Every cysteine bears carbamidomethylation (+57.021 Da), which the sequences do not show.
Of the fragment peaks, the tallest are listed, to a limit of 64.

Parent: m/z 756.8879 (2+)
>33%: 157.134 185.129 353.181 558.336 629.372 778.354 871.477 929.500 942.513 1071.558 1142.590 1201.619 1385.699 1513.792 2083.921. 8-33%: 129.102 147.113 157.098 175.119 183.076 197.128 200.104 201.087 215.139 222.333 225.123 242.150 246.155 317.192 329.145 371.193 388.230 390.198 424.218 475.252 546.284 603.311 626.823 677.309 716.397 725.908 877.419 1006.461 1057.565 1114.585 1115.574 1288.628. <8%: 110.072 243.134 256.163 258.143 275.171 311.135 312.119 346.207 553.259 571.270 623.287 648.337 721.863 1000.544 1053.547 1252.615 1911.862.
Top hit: ELQAEANQAGIAAAR, probable, 90%
Mods: none
Chemical formula: C62H105N21O23
Monoisotopic mass: 1511.7692 Da
Explained intensity: 58%
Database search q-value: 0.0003
From protein: Uncharacterized protein (SMACR_04508, A0A8S8ZUT6)
Protein positions: 989-1003
Taxon: Sordaria macrospora
Residues whose order the peaks leave open: E1-L2, N7-Q8, G10-I11
Fragment ions:
m/z 175.12: y1
m/z 246.16: y2
m/z 317.19: y3
m/z 388.23: y4
m/z 558.34: y6
m/z 629.37: y7
m/z 871.48: y9
m/z 942.51: y10
m/z 1071.56: y11
m/z 1142.59: y12
m/z 243.13: b2
m/z 371.19: b3
m/z 571.27: b5
m/z 1053.55: y11-H2O
m/z 626.82: y13-H2O++
m/z 225.12: b2-H2O
m/z 353.18: b3-H2O
m/z 424.22: b4-H2O
m/z 553.26: b5-H2O
m/z 215.14: a2
m/z 157.13: IA-CO internal
m/z 183.08: AE-H2O internal
m/z 185.13: IA internal
m/z 200.10: QA internal
m/z 201.09: AE internal
m/z 242.15: LQ internal
m/z 311.14: QAE-H2O internal
m/z 329.15: QAE internal

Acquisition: The sample derives from Sordaria macrospora. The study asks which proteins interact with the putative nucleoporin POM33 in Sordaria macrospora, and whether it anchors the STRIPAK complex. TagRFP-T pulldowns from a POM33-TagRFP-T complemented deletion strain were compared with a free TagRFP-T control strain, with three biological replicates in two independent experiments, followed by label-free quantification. Sample details: material: mycelium; medium: biomalt maize medium (BMM), liquid; time: 3 days growth; extract: anti-TagRFP-T pulldown, in-gel tryptic digest. Protease used: trypsin. The instrument was Q Exactive HF. Fragment peaks have been charge-reduced to 1+ wherever their charge could be determined.